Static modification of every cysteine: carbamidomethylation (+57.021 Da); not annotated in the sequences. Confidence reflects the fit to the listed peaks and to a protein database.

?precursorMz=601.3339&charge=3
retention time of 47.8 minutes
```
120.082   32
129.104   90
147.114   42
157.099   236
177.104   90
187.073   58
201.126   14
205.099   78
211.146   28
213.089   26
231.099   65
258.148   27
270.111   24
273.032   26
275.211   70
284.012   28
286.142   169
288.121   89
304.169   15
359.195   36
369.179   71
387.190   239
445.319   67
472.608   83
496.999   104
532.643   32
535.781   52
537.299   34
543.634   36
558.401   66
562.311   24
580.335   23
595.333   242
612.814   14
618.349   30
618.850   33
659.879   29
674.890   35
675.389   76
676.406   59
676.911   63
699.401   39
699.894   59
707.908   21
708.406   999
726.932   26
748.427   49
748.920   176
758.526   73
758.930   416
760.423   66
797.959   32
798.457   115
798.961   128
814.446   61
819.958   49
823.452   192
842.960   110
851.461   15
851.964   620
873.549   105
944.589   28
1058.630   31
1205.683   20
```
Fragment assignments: [(147.11, "y1 +K"), (275.21, "y2 +K"), (445.32, "y4 +AV"), (558.40, "y5 +L"), (758.53, "y7 +SI"), (873.55, "y8 +D"), (944.59, "y9 +A"), (1058.63, "y10 +N"), (659.88, "y12²⁺ +LM[+15.9949]"), (708.41, "y13²⁺ +P"), (758.93, "y14²⁺ +T"), (823.45, "y15²⁺ +E"), (851.96, "y16²⁺ +G"), (157.10, "b2 +VG"), (286.14, "b3 +E"), (387.19, "b4 +T"), (676.41, "y13-CH4SO²⁺"), (699.40, "y13-H2O²⁺"), (699.89, "y13-NH3²⁺"), (726.93, "y14-CH4SO²⁺"), (814.45, "y15-H2O²⁺"), (819.96, "y16-CH4SO²⁺"), (842.96, "y16-H2O²⁺"), (369.18, "b4-H2O"), (129.10, "a2"), (258.15, "a3"), (359.20, "a4"), (595.33, "parent-H2O³⁺"), (187.07, "int GE"), (201.13, "int SI"), (211.15, "int PL"), (213.09, "int ET-H2O"), (231.10, "int ET"), (270.11, "int GET-H2O"), (288.12, "int GET"), (676.91, "y13-CH4SO²⁺ 13C")]
Call: VGETPLM[+15.9949]NADSILAVKK (confidence 0.99)
Molecular formula: C78H136N20O26S
Bonds covered: 13 of 16
From protein: Interferon alpha-1/13 (IFNA1, P01562)
Residues: 129-145
Organism: Homo sapiens
Residues whose order the peaks leave open: L6-M7, S11-I12, A14-V15

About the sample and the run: The sample analysed here came from Homo sapiens. The digesting enzyme was trypsin. The peptide ions were fragmented by HCD.